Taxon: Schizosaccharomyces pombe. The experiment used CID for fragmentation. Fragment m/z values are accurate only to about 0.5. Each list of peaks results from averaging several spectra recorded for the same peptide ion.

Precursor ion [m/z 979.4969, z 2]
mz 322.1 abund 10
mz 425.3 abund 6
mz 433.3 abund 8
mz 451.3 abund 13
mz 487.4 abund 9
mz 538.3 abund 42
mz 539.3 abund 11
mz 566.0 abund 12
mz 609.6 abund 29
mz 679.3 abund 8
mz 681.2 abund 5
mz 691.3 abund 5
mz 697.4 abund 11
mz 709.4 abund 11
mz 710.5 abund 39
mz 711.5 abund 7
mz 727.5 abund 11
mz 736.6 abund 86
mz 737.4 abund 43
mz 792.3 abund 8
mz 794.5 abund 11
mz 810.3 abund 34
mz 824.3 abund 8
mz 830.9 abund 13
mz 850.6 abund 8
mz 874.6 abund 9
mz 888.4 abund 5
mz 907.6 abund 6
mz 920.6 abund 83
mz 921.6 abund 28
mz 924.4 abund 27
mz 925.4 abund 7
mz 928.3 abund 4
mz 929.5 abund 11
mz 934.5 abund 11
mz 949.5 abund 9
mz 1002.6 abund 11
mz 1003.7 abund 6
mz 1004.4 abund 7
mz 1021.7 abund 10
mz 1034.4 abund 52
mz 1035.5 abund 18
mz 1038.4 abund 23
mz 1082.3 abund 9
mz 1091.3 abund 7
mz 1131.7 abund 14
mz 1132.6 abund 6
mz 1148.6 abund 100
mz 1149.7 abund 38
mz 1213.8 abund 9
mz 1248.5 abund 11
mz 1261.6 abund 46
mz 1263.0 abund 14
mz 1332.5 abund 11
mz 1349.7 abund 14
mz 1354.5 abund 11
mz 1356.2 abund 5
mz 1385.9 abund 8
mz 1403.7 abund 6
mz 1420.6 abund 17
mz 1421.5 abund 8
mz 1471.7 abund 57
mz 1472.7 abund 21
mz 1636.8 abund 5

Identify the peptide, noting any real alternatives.
EELDPLLNNPLTASEFR
Assignment confidence: 99%
Could also be: none

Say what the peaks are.
322.1 y2 | 433.3 y3-H2O | 451.3 y3 | 487.4 b4 | 538.3 y4 | 539.3 y4 isotope | 566.0 y10-H2O++ or b5-H2O | 679.3 b6-H2O | 697.4 b6 | 710.5 y6 | 711.5 y6 isotope | 727.5 y13-H2O++ | 736.6 y13++ | 792.3 b7-H2O | 810.3 b7 | 850.6 y15++ | 907.6 b8-NH3 | 920.6 y8 | 921.6 y8 isotope | 924.4 b8 | 925.4 b8 isotope | 1034.4 y9 | 1035.5 y9 isotope | 1038.4 b9 | 1148.6 y10 | 1149.7 y10 isotope | 1248.5 b11 | 1261.6 y11 | 1349.7 b12 | 1403.7 b13-NH3 | 1420.6 b13 | 1421.5 b13 isotope | 1471.7 y13 | 1472.7 y13 isotope | 1636.8 b15

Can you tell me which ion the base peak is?
m/z 1148.6 = y10; the last 10 residues (NNPLTASEFR), charge 1+.